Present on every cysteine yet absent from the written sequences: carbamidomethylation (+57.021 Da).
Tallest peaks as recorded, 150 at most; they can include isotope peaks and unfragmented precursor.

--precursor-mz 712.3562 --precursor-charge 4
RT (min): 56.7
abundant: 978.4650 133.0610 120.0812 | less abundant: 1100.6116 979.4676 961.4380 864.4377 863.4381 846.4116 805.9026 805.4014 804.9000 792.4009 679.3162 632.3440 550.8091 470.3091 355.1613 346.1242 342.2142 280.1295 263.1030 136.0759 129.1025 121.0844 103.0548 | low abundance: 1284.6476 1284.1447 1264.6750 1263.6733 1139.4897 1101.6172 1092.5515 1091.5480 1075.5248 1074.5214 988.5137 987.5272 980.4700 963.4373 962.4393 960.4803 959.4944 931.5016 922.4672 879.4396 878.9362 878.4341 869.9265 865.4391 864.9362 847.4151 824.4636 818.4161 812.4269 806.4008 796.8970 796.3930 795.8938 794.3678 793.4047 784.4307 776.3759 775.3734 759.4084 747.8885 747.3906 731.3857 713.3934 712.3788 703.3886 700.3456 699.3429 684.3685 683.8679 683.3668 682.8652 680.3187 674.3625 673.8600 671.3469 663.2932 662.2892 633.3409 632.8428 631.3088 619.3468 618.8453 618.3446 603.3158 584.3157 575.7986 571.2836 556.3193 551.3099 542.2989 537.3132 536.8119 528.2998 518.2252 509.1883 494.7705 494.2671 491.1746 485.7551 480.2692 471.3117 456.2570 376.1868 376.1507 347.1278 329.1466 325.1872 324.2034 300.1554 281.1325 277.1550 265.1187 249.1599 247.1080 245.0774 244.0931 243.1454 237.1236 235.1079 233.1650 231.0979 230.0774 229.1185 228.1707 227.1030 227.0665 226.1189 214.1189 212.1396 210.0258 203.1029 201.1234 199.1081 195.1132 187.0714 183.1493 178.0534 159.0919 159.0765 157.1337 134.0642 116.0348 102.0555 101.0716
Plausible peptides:
#1 KNVKPEQYLYTEDFLDAIRDQFN, secure, 99%
Modifications: none | Calculated monoisotopic mass: 2845.3923 Da | Share of listed intensity explained: 84% | Cleavages seen: 17 of 22 | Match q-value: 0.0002 | Precursor neutral mass: 2845.396 Da | Residues whose order the peaks leave open: K1-N2, P5-Q7, R19-Q21
Interpreted peaks:
y1: 133.0610
y2: 280.1295
y5: 679.3162
y6: 792.4009
y7: 863.4381
y8: 978.4650
y9: 1091.5480
b2: 243.1454
b3: 342.2142
b4: 470.3091
b7: 824.4636
b8: 987.5272
b8(2+): 494.2671
b9: 1100.6116
b9(2+): 550.8091
b10: 1263.6733
b10(2+): 632.3440
b11(2+): 682.8652
b12(2+): 747.3906
b13(2+): 804.9000
b14(2+): 878.4341
b21(2+): 1284.1447
y1-17: 116.0348
y2-17: 263.1030
y5-17: 662.2892
y6-17: 775.3734
y7-17: 846.4116
y8-17: 961.4380
y9-17: 1074.5214
b2-17: 226.1189
b3-18: 324.2034
b3-17: 325.1872
b8-17(2+): 485.7551
b9-17(2+): 542.2989
b11-18(2+): 673.8600
b13-18(2+): 795.8938
b13-17(2+): 796.3930
b14-17(2+): 869.9265
internal DA-28: 159.0765
internal DA: 187.0714
internal PE-28: 199.1081
internal LD-28: 201.1234
internal TE-28: 203.1029
internal NV: 214.1189
internal ED-18: 227.0665
internal PE: 227.1030
internal VK: 228.1707
internal LD: 229.1185
internal TE: 231.0979
internal YT-28: 237.1236
internal DQ: 244.0931
internal ED: 245.0774
internal YT-18: 247.1080
internal YL-28: 249.1599
internal YT: 265.1187
internal YL: 277.1550
internal LDA: 300.1554
internal TED: 346.1242
internal PEQ: 355.1613
internal DFL: 376.1868
internal DAIR: 456.2570
internal YTED: 509.1883
internal PEQY: 518.2252
internal PEQYL: 631.3088
internal PEQYLY: 794.3678
Q immonium: 101.0716
E immonium: 102.0555
F immonium: 120.0812
Y immonium: 136.0759
F immonium 13C: 121.0844
y1 13C: 134.0642
y2 13C: 281.1325
internal TED 13C: 347.1278
b4 13C: 471.3117
b8(2+) 13C: 494.7705
b9(2+) 13C: 551.3099
b10(2+) 13C: 632.8428
b10(2+) 13C2: 633.3409
y5-17 13C: 663.2932
b11-18(2+) 13C: 674.3625
y5 13C: 680.3187
b11(2+) 13C: 683.3668
b11(2+) 13C2: 683.8679
b11(2+) 13C3: 684.3685
b12(2+) 13C: 747.8885
y6-17 13C: 776.3759
y6 13C: 793.4047
b13-17(2+) 13C: 796.8970
b13(2+) 13C: 805.4014
b13(2+) 13C2: 805.9026
b13(2+) 13C3: 806.4008
y7-17 13C: 847.4151
y7 13C: 864.4377
y7 13C2: 865.4391
b14(2+) 13C: 878.9362
b14(2+) 13C2: 879.4396
y8-17 13C: 962.4393
y8-17 13C2: 963.4373
y8 13C: 979.4676
y8 13C2: 980.4700
y9-17 13C: 1075.5248
y9 13C: 1092.5515
b9 13C: 1101.6172
b10 13C: 1264.6750
b21(2+) 13C: 1284.6476

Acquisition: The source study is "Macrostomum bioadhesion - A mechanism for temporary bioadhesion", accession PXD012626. The sample was taken from Macrostomum lignano. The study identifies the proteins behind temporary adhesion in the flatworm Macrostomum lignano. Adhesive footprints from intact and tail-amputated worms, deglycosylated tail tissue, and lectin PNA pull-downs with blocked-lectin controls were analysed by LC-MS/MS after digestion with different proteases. Experimental condition: strain: DV1; material: tail tissue; extract: deglycosylated. Protein cleavage by Lys-N. Note that the data were acquired on Q Exactive with HCD fragmentation.